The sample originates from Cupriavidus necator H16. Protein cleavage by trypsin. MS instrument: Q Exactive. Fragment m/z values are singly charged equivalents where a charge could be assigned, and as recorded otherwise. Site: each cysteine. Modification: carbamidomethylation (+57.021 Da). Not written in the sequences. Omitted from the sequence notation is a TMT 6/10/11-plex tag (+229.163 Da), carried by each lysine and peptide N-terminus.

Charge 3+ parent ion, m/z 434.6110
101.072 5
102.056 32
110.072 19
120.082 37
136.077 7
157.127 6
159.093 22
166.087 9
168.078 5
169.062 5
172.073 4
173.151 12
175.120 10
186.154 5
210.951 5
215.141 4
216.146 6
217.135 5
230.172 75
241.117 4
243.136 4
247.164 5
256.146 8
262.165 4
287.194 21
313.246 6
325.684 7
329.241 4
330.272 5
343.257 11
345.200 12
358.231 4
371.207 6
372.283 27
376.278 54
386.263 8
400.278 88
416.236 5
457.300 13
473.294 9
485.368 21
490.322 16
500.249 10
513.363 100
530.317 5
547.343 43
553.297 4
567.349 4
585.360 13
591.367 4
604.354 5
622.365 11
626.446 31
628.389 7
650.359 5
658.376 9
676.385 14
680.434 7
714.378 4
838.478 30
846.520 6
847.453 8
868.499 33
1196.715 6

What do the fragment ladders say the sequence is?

The precursor sits at m/z 434.6110 with charge 3+, so the neutral mass is 1300.811 Da.

For the y series, read from the C-terminus and start from water plus a proton (19.018):
y1 376.278: +357.260 = K(+229.16)
y2 490.322: +114.044 = N
y3 547.343: +57.021 = G
y4 676.385: +129.042 = E
From the final y ion to the full peptide (MH+): 625.43 = a gap of unknown composition

b series | from N-terminus | start H+ (1.007):
b1 287.194: +286.187 = G with the terminal +229.16
b2 400.278: +113.084 = L/I
b3 513.363: +113.085 = L/I
b4 626.446: +113.083 = L/I

The peptide in the match is GLILEGNK, at 1300.812 Da by calculation. The ladders do not distinguish L from I.

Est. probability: 0.99
Identified fragments: 376.278 [y_1]; 490.322 [y_2]; 547.343 [y_3]; 676.385 [y_4]; 287.194 [b_1]; 400.278 [b_2]; 513.363 [b_3]; 626.446 [b_4]; 473.294 [y_2-NH3]; 530.317 [y_3-NH3]; 658.376 [y_4-H2O]; 372.283 [a_2]; 485.368 [a_3]; 172.073 [int. GN]; 215.141 [int. LE-CO]; 243.136 [int. LE]; 102.056 [Imm-E]; 230.172 [cleaved tag]